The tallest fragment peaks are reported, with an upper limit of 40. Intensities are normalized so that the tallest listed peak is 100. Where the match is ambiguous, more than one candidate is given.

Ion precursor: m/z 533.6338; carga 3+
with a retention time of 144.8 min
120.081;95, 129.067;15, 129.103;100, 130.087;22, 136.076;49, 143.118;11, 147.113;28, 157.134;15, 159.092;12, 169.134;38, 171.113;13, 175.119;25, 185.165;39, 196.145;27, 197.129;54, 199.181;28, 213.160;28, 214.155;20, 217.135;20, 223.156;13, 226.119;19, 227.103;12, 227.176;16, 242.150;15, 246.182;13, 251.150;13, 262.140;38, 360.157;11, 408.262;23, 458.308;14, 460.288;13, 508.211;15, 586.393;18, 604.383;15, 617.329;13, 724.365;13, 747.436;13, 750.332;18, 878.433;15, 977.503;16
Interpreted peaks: 129.10 -> y1-H2O, 130.09 -> y1-NH3, 147.11 -> y1, 214.16 -> a2, 242.15 -> b2, 262.14 -> y2, 360.16 -> int(IMD), 408.26 -> b4-H2O, 508.21 -> y4, 604.38 -> b6-H2O, 750.33 -> y6, 878.43 -> y7, 977.50 -> y8
What it could be:
#1 QILAPVVKEIMDDK (confidence 99%)
Modified residues: none
Calculated mass: 1597.8749 Da
Error: +2.9 ppm
Explained intensity: 34%
Cleavages seen: 7 of 13
Measured neutral mass: 1597.880 Da
Order taken from the database: Q1-I2, L3-V6, E9-I10, M11-D12

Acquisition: Biological source: Homo sapiens. Conditions of this sample: material: colon mucosa biopsy (sigmoid); clinical group: ulcerative colitis (non-inflamed tissue); method: nanoLC C18, Q Exactive Plus, positive DDA, label-free. The digesting enzyme was trypsin. Peptides were fragmented with HCD.